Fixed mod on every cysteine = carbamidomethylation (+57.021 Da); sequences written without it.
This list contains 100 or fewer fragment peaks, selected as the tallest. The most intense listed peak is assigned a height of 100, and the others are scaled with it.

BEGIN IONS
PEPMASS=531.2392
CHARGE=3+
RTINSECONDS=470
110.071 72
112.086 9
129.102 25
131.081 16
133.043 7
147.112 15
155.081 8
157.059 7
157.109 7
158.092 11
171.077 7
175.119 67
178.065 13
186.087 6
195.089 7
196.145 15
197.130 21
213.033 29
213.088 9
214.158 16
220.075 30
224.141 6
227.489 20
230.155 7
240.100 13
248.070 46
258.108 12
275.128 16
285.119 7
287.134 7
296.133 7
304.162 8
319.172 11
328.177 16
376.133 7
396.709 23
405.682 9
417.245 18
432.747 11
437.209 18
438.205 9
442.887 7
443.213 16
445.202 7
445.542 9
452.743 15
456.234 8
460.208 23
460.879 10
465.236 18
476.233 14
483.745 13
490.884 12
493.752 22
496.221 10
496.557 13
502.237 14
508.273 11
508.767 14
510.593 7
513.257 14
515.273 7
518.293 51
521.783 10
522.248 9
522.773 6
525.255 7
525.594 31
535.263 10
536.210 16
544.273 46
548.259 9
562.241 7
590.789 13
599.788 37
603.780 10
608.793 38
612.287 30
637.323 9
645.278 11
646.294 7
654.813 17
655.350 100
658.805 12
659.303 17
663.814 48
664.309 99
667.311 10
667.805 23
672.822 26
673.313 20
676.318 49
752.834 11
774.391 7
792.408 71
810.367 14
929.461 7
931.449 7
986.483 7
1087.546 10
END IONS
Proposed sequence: SCQETGHHHTLER
Certainty: 99%
Mods: only the fixed ones
Error: +0.0 ppm
Bond coverage: 12 of 12
Protein match: Desmocollin 2 (DSC2, A0A3Q1M6K2)
Protein positions: 790-802
Neutral mass: 1590.696 Da
Explained peaks:
655.350	y5
664.309	y11-NH3^2
110.071	immonium H
792.408	y6
175.119	y1
518.293	y4
663.814	y11-H2O^2
248.070	b2
544.273	y9^2
608.793	y10^2
599.788	y10-H2O^2
220.075	a2
672.822	y11^2
396.709	y6^2
493.752	y8^2
417.245	y3
465.236	y7^2
328.177	y5^2
258.108	internal QE
319.172	y5-H2O^2
158.092	y1-NH3
752.834	y12^2
1087.546	y9
535.263	y9-H2O^2
112.086	immonium R-NH3
456.234	y7-H2O^2
304.162	y2
157.109	y1-H2O
296.133	internal TGH
929.461	y7
287.134	y2-NH3
133.043	immonium C(cam)
986.483	y8
376.133	b3
774.391	y6-H2O
195.089	internal GH

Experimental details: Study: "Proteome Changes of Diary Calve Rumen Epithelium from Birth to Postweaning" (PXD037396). Sample organism: Bos taurus. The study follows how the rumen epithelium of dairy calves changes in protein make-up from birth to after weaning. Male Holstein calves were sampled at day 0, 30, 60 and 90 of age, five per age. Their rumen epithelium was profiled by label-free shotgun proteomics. The sample: strain: Holstein; material: rumen epithelium. The digesting enzyme was trypsin. Which instrument and fragmentation? Q Exactive HF and HCD.